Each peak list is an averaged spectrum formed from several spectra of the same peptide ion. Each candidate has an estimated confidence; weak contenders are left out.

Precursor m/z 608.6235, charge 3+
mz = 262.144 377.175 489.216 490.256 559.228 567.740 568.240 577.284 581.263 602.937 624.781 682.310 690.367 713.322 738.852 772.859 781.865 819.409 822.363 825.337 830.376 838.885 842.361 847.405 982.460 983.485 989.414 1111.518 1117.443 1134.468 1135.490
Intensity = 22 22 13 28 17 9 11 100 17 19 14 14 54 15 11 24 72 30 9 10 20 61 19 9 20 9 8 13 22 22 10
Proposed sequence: FNSLNHEYEISLDSR, probability 99%
Modified residues: none | Calculated monoisotopic mass: 1822.8486 Da | Backbone bonds with an ion: 10 of 14
What each peak is:
- y2, 262.144
- y3, 377.175
- y4, 490.256
- b9-NH3²⁺, 559.228
- b9²⁺, 567.740
- b9²⁺ isotope, 568.240
- y5, 577.284
- prec-NH3³⁺, 602.937
- y10²⁺, 624.781
- y6, 690.367
- b6, 713.322
- b13-H2O²⁺, 772.859
- b13²⁺, 781.865
- y7, 819.409
- b7-NH3, 825.337
- y14-NH3²⁺, 830.376
- y14²⁺, 838.885
- b7, 842.361
- y8, 982.460
- y9, 1111.518
- b9-NH3, 1117.443
- b9, 1134.468
- b9 isotope, 1135.490

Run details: The sample is from Zea mays. Fragmentation by CID.